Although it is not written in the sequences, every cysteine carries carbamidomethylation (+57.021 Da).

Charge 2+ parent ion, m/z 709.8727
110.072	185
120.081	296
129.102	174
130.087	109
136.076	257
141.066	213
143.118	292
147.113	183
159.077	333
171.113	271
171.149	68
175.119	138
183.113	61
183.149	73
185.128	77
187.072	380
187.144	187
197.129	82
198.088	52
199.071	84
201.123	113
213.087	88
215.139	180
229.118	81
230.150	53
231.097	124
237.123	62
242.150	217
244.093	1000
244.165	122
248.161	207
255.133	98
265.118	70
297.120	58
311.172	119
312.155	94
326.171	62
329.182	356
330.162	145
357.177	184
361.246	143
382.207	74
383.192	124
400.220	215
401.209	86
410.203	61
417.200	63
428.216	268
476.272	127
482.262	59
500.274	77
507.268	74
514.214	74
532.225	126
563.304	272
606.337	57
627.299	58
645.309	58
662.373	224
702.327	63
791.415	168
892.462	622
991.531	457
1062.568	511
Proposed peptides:
- N[+0.9840]AGLAVTEVSDITK: high, 98%
Modified residues: deamidation on N1
Elemental formula: C60H103N15O24
Monoisotopic mass: 1417.7300 Da
Error: +0.6 ppm
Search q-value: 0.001
Observed mass: 1417.731 Da
Assigned peaks: {"y1+ +K": 147.113, "y2+ +T": 248.161, "y3+ +I": 361.246, "y4+ +D": 476.272, "y5+ +S": 563.304, "y6+ +V": 662.373, "y7+ +E": 791.415, "y8+ +T": 892.462, "y9+ +V": 991.531, "y10+ +A": 1062.568, "b2+ +N[+0.9840]A": 187.072, "b3+ +G": 244.093, "b4+ +L": 357.177, "b5+ +A": 428.216, "y1-H2O+": 129.102, "y1-NH3+": 130.087, "y2-H2O+": 230.150, "b5-H2O+": 410.203, "a2+": 159.077, "a4+": 329.182, "a5+": 400.220, "int GL-CO": 143.118, "int GL": 171.113, "int VT-H2O": 183.113, "int LA": 185.128, "int IT-CO": 187.144, "int IT-H2O": 197.129, "int VT": 201.123, "int TE-H2O": 213.087, "int IT": 215.139, "int EV": 229.118, "int TE": 231.097, "int AGL": 242.150, "int TEVS": 417.200}

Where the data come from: The study's record names Spodoptera frugiperda and Trichoplusia ni. Recorded for this sample: strain: Sf21; material: cells; extract: tryptic peptides, high pH reversed-phase prefractionated; method: MaxQuant Andromeda peak list, HCD FTMS. The peptides result from digestion with trypsin. Fragments with a clear isotope pattern were recalculated as singly charged ions.